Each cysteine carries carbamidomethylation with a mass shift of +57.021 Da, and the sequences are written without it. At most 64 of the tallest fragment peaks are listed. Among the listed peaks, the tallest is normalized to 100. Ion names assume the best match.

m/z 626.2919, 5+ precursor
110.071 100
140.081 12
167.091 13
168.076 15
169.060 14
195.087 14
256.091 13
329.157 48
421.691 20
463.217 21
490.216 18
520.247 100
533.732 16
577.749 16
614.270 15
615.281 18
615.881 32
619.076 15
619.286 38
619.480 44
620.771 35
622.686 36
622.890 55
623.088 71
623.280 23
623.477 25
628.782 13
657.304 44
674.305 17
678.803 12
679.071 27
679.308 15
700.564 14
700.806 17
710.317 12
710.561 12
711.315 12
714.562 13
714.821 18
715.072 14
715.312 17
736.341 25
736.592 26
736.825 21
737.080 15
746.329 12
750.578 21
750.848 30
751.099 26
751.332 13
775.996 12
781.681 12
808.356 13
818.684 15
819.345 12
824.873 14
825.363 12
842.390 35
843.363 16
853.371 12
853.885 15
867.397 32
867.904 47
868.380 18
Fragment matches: 463.217 = y5; 520.247 = y6; 657.304 = y7; 329.157 = y7++; 842.390 = y9; 421.691 = y9++; 490.216 = y10++; 533.732 = y11++; 620.771 = y13++; 781.681 = b25+++; 825.363 = y9-NH3; 168.076 = b2-H2O; 169.060 = b2-NH3; 256.091 = b3-NH3; 710.317 = b15-NH3++; 867.397 = b19-NH3++; 622.686 = precursor-H2O^5; 622.890 = precursor-NH3^5; 167.091 = int HG-CO; 195.087 = int HG; 110.071 = Imm-H; 623.088 = precursor-NH3^5 M+1; 867.904 = b19-NH3++ M+1
Putative peptide: QGSGSGQSPSRGRHGSGLGHSSSHGQHGSGSGR [60%]
Measured neutral mass: 3126.423 Da

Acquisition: The biological source of the sample is Homo sapiens. The study models the human MLL1-WRAD methyltransferase complex (MLL1, WDR5, RbBp5, Ash2L, DPY-30) bound to nucleosomes carrying monoubiquitinated histone H2B, combining cryo-electron microscopy with crosslinking mass spectrometry. The crosslinking runs give distance restraints for parts of Ash2L and the DPY30 dimer that were not resolved in earlier structures. Sample conditions: material: reconstituted MLL1-WRAD complex bound to H2B-ubiquitinated nucleosome; treatment: BS3 crosslinking. Enzyme used for proteolysis: trypsin. Acquisition instrument: LTQ Orbitrap Elite.